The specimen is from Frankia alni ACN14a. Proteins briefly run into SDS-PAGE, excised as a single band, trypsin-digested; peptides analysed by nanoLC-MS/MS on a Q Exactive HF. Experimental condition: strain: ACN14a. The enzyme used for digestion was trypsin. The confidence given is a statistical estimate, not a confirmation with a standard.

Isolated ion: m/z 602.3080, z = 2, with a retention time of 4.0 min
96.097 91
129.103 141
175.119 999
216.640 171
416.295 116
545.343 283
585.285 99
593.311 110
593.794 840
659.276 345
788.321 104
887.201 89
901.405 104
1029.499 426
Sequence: RDASNDEIKR (prob. 90%)
Modifications: none
Calculated monoisotopic mass: 1202.6004 Da
Bond coverage: 4 of 9
Protein: Chaperone protein DnaJ (dnaJ, Q0RP77)
Location: 13-22
Order taken from the database: R1-D6
Ions assigned:
| m/z | ion |
|---|---|
| 175.119 | y1 |
| 416.295 | y3 |
| 545.343 | y4 |
| 593.794 | parent-NH3++ |
| 659.276 | b6 |
| 788.321 | b7 |
| 901.405 | b8 |
| 1029.499 | b9 |